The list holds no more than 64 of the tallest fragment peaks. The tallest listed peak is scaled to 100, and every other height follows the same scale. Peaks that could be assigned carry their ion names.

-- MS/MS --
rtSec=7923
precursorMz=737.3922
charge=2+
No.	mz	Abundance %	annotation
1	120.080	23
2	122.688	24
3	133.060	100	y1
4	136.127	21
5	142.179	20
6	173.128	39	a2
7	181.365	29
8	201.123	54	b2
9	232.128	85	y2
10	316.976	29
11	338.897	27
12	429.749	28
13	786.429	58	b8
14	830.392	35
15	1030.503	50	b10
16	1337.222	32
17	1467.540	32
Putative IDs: {"SLVATSQVEDLVVN": "90%"}
Calculated monoisotopic mass: 1472.7722 Da
Mass error: -1.6 ppm
Share of listed intensity explained: 56%
Backbone bonds with an ion: 5 of 13
Observed mass: 1472.770 Da
Order taken from the database: S1-L2, V3-V8, E9-D10, L11-V12

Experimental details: Peptides were generated by digestion with trypsin. The mass spectrometer used was Orbitrap Fusion, with HCD as the fragmentation method.